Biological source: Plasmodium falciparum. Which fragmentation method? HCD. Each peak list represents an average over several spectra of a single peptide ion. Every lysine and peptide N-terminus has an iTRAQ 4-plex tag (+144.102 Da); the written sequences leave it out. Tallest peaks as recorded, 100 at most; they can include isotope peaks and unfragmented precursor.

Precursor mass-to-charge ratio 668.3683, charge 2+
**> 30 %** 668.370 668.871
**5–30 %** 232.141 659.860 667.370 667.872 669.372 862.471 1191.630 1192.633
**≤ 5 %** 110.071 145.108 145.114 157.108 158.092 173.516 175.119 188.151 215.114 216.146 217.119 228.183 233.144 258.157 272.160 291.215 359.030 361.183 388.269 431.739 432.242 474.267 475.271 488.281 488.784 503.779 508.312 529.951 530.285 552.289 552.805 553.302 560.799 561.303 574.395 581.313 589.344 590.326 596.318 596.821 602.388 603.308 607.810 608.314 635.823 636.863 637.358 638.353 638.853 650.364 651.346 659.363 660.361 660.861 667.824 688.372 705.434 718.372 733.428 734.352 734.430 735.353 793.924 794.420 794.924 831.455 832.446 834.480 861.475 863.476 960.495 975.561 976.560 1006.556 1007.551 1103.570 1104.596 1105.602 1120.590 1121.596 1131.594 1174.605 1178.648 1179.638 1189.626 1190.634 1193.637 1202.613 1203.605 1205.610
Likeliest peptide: ANKMEIEGR
Match confidence: very high
Other contenders: nothing close
Elemental formula: C50[13C]6H98N16[15N]2O17S
Theoretical neutral mass: 1334.7220 Da
Explained intensity: 73%
Fragment annotation: parent++ 668.370, parent++ iso1 668.871, y2 232.141, parent++ iso2 669.372, parent-NH3++ 659.860, b5 862.471, y1 175.119, y4 474.267, b7 1104.596, y6 734.352, y8 1120.590, parent-NH3++ iso1 660.361, b5++ 431.739, tag ion 145.108, parent-H2O++ 659.363, b3 602.388, b4 733.428, y8++ 560.799, y5 603.308, b6 975.561, b7++ 552.805, y8 iso1 1121.596, y3 361.183, b5 iso1 863.476, y7 1006.556, b5++ iso1 432.242, b7 iso1 1105.602, a1 188.151, a3 574.395, b1 216.146, b6++ 488.281, a5 834.480, b7++ iso1 553.302, y1-NH3 158.092, y6 iso1 735.353, y8-NH3 1103.570, y8-NH3++ 552.289, a4 705.434, y2-NH3 215.114, parent-NH3++ iso2 660.861, y8++ iso1 561.303, y4 iso1 475.271, y7++ 503.779, y7 iso1 1007.551, b8++ 581.313, y1-H2O 157.108, y2 iso1 233.144, b6++ iso1 488.784, b6 iso1 976.560, b4 iso1 734.430